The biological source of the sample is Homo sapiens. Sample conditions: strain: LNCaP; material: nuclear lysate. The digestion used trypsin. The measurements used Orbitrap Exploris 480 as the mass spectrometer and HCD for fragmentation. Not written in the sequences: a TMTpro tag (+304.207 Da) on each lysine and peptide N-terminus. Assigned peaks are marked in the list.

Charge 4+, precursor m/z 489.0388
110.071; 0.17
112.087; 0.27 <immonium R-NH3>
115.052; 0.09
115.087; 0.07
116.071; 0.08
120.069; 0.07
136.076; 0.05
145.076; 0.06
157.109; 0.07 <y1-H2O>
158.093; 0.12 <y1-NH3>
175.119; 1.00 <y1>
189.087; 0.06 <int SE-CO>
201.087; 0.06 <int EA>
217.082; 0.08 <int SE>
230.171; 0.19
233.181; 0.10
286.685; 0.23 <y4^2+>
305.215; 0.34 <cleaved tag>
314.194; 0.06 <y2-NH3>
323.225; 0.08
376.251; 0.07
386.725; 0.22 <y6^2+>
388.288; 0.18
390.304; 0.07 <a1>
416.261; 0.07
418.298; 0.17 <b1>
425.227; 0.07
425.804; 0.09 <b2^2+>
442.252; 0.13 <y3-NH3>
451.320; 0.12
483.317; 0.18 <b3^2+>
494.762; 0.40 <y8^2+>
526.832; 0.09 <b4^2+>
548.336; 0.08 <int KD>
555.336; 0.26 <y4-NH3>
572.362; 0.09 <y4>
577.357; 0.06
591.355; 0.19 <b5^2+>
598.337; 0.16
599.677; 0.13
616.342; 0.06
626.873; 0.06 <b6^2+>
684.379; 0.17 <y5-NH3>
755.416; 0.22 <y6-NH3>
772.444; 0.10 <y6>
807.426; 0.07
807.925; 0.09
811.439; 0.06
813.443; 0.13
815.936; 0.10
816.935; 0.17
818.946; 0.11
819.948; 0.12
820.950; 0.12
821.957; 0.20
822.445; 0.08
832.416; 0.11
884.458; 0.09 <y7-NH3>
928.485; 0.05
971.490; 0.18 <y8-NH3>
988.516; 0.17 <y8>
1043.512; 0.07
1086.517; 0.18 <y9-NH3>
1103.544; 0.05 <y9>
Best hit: LKDSEAELQRR (firm, 99%)
Modified residues: only the fixed ones
Chemical formula: C71[13C]14H147N21[15N]4O26
Intensity explained: 62%
Bond coverage: 8 of 10
Species: Homo sapiens
Order taken from the database: L8-R10